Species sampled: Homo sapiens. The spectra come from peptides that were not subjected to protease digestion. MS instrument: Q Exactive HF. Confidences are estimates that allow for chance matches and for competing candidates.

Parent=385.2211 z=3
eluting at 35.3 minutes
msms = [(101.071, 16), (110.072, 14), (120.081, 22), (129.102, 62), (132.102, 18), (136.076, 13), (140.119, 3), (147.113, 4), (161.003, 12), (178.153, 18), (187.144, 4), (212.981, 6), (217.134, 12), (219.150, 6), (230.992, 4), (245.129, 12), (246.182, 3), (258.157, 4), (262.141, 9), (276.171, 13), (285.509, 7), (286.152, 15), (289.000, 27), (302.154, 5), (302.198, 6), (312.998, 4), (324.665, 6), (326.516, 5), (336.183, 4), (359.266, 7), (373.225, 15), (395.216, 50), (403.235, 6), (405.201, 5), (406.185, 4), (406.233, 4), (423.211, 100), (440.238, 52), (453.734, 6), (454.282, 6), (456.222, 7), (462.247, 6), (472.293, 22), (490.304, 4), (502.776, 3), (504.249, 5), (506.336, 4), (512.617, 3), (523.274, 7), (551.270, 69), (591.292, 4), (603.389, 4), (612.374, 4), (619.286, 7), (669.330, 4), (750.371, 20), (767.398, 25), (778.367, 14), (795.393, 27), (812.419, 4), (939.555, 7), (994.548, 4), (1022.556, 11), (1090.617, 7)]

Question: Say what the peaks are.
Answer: y1 132.102, y3 359.266, y4 506.336, y5 603.389, y5^2 302.198, b2 286.152, b3 423.211, b4 551.270, b5^2 324.665, b6 795.393, b7^2 462.247, b8 1022.556, b3-H2O 405.201, b3-NH3 406.185, b6-NH3 778.367, b7-NH3^2 453.734, b8-H2O^2 502.776, a2 258.157, a3 395.216, a4 523.274, a6 767.398, int. PF-CO 217.134, int. PF 245.129, int. FK 276.171, int. PFK 373.225, int. PFKV 472.293, imm. Q 101.071, imm. H 110.072, imm. F 120.081

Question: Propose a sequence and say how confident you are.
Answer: REHQPFKVL, confident, 99%

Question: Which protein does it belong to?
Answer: RNA ligase 1 (RLIG1, Q8N999), residues 27 to 35.

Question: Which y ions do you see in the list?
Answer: y1, y3, y4 and y5.

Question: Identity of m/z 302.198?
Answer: The ion at m/z 302.198 is y5^2, corresponding to the last 5 residues (PFKVL), charge 2+.

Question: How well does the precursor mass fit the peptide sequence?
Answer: The theoretical m/z is 385.2207, which gives an error of +0.9 ppm.